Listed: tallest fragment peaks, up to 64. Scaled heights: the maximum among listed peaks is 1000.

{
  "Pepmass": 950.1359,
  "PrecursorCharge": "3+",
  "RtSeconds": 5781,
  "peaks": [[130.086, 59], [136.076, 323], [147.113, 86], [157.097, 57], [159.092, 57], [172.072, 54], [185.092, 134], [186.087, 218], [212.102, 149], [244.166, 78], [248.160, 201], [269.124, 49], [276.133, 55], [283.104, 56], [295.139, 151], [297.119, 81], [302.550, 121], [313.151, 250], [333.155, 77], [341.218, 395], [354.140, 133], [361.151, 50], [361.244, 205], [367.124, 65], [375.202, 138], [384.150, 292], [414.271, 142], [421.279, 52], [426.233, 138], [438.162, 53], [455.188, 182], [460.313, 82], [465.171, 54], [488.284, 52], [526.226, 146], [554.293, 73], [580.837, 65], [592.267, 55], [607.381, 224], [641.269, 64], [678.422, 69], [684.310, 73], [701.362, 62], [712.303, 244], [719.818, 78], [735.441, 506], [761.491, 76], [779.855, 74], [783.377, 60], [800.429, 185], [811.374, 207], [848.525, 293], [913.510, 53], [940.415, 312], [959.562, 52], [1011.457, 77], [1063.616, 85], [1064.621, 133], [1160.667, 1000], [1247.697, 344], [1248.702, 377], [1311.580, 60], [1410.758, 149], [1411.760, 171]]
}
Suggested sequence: APNGDAWVEANGQQYSPSQIGAFVLTK, confident
PTMs: none
Elemental formula: C127H190N34O41
Share of listed intensity explained: 78%
Observed mass: 2847.386 Da
Order not shown by the fragments: A1-D5, N11-Q14, S18-Q19
Fragment ions:
ion	m/z
y1-NH3	130.09
imm. Y	136.08
y1	147.11
int SP-CO	157.10
imm. W	159.09
int NG	172.07
int SP	185.09
int AN	186.09
int PN	212.10
y2	248.16
int PNG	269.12
int GAF	276.13
int PSQ-H2O	295.14
int PSQ	313.15
y3	361.24
int GAFV	375.20
int PNGD	384.15
int PSQI	426.23
b5-NH3	438.16
b5	455.19
y4	460.31
b6	526.23
int PSQIGA	554.29
y11++	580.84
y5	607.38
int PNGDAW	641.27
y6	678.42
a7	684.31
b7	712.30
y7	735.44
a8	783.38
b8	811.37
y8	848.53
b9	940.42
y9-NH3	959.56
b10	1011.46
y10	1063.62
y11	1160.67
y12	1247.70
y12 M+1	1248.70
y13	1410.76
y13 M+1	1411.76

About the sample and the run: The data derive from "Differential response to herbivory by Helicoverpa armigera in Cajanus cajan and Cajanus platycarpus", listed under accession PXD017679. Source species: Cajanus cajan. Sample conditions: material: leaf. Digestion was done with trypsin. Instrument = Q Exactive HF.